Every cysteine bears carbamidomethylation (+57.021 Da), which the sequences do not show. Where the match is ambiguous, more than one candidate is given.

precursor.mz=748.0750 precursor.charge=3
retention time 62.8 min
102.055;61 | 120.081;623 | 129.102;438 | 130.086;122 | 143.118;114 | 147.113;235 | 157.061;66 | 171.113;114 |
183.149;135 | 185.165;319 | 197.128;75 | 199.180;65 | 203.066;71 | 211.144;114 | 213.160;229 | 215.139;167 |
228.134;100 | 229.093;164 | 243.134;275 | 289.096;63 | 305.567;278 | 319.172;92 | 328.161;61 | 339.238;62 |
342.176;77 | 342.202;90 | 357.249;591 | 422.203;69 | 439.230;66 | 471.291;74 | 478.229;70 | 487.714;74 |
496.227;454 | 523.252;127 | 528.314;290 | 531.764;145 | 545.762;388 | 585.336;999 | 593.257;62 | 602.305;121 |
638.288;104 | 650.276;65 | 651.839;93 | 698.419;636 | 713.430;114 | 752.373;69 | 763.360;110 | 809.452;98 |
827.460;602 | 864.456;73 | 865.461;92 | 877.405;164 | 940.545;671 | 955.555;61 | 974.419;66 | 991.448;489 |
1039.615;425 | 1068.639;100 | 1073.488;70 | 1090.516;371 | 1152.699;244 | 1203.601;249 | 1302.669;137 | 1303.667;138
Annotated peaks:
147.11: y_1 +K
357.25: y_3 +PL
471.29: y_4 +N
528.31: y_5 +G
585.34: y_6 +G
698.42: y_7 +L
827.46: y_8 +E
940.55: y_9 +I
1039.62: y_10 +V
1152.70: y_11 +L
478.23: b_4
593.26: b_5 +N[Deamidated]
650.28: b_6 +G
763.36: b_7 +L
877.41: b_8 +N
991.45: b_9 +N
496.23: b_9^2+
1090.52: b_10 +V
545.76: b_10^2+
1203.60: b_11 +L
602.31: b_11^2+
1302.67: b_12 +V
651.84: b_12^2+
129.10: y_1-H2O
130.09: y_1-NH3
339.24: y_3-H2O
809.45: y_8-H2O
974.42: b_9-NH3
487.71: b_9-NH3^2+
1073.49: b_10-NH3
143.12: GL-CO internal
171.11: GL internal
183.15: PL-CO internal
185.17: VL-CO internal
203.07: SD internal
211.14: PL internal
213.16: VL internal
215.14: IE-CO internal
228.13: LN internal
229.09: NN internal
243.13: IE internal
328.16: NNV internal
342.18: LNN internal
342.20: VIE internal
102.06: immonium E
120.08: immonium F
1303.67: b_12 M+1
Likeliest peptide: KSDFN[Deamidated]GLNNVLVIELGGNPLK
Estimated probability: 98%
Modifications: deamidation on N5
Calculated mass: 2241.2005 Da
Error: +1.2 ppm
Matched intensity: 87%
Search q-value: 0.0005
Taxon: Mus musculus
Observed mass: 2241.203 Da
Order not fixed by the main ion series: K1-F4, P19-L20

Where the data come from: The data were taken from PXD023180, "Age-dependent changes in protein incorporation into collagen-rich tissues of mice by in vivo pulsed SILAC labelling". The sample was taken from Mus musculus. The peptides result from digestion with trypsin. Method used for fragmentation: HCD.